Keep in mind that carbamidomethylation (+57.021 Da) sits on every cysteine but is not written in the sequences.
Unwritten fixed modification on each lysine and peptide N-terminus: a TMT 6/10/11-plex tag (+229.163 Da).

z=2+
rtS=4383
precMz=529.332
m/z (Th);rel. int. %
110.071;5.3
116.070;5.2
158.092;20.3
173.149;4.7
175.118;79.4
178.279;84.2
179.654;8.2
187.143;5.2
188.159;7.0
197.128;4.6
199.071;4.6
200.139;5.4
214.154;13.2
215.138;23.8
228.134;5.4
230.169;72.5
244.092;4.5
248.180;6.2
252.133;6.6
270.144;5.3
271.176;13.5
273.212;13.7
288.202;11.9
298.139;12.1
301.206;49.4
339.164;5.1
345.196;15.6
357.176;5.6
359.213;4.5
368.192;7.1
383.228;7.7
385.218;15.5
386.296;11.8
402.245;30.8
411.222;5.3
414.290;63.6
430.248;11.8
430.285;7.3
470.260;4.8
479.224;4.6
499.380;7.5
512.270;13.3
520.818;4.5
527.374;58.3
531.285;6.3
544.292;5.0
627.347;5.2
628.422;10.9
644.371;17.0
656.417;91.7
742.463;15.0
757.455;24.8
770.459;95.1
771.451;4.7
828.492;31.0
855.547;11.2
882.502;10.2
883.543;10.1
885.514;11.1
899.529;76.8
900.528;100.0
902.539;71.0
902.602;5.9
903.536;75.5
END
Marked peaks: y1-NH3 158.092; y1 175.118; int. NL-CO 200.139; int. NL 228.134; tag ion 230.169; int. EN 244.092; y2-NH3 271.176; a1 273.212; y2 288.202; b1 301.206; int. LEN-H2O 339.164; int. LEN 357.176; y3-NH3 385.218; a2 386.296; y3 402.245; b2 414.290; int. ILEN 470.260; a3 499.380; prec-NH3++ 520.818; b3 527.374; y4 531.285; y5-NH3 627.347; a4 628.422; y5 644.371; b4 656.417; a5 742.463; y6 757.455; b5 770.459; a6 855.547; b6 883.543
Peptide call: AILENLR
Estimated confidence: confident, 99%
Mods: only the fixed ones; Formula: C44[13C]4H85N12[15N]O13; Monoisotopic mass: 1056.6494 Da; Intensity explained: 54%; Cleavages seen: 6 of 6; Order not fixed by the main ion series: none

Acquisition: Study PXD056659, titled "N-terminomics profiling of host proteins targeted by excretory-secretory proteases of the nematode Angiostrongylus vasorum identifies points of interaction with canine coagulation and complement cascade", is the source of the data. Species listed for the study: Canis lupus familiaris and Angiostrongylus vasorum. Conditions of this sample: material: plasma (citrate); health: healthy; tmt channels: Angiostrongylus vasorum ESP-treated and PBS control, 5 dogs each; extract: post-polymer N-terminal peptides (TAILS). Digestion protease: trypsin. Spectra from Orbitrap Fusion Lumos, fragmentation method HCD.